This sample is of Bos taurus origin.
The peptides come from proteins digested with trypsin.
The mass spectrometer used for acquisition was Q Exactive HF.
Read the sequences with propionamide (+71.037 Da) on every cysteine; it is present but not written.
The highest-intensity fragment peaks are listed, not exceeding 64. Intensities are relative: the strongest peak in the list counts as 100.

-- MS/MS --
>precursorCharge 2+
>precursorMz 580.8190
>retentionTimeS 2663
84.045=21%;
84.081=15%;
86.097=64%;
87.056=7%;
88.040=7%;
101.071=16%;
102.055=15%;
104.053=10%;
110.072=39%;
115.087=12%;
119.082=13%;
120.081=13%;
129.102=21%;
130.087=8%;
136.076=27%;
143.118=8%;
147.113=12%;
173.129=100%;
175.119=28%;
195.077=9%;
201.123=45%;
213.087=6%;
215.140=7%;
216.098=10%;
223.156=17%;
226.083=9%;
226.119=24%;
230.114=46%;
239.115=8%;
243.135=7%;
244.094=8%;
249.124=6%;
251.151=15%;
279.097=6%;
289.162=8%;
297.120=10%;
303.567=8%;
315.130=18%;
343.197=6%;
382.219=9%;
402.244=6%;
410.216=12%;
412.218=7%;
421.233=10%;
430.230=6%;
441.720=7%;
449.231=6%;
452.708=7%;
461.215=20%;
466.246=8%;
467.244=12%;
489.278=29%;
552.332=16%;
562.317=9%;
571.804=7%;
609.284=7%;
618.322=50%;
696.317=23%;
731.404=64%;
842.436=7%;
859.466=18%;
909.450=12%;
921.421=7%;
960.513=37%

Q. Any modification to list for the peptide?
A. None to report.

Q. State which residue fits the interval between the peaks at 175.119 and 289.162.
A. The peaks are 114.043 apart, matching asparagine (N) with residue mass 114.043.

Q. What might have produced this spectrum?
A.
1) SITQLESLNR	0.99

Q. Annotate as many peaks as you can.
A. 175.12 y1 | 289.16 y2 | 402.24 y3 | 489.28 y4 | 618.32 y5 | 731.40 y6 | 859.47 y7 | 960.51 y8 | 201.12 b2 | 430.23 b4 | 842.44 y7-NH3 | 421.23 y7-H2O++ | 412.22 b4-H2O | 173.13 a2 | 215.14 IT internal | 230.11 TQ internal | 243.14 LE internal | 343.20 ITQ internal | 84.05 imm E-H2O | 86.10 imm L/I | 87.06 imm N | 101.07 imm Q | 102.06 imm E
Apparently also in the isolation window: ENALLYDPQSSSSSNK/3 at m/z 580.61, with 147.11 y1 | 244.09 b2 | 315.13 b3 | 609.28 y6 | 696.32 y7 | 921.42 y9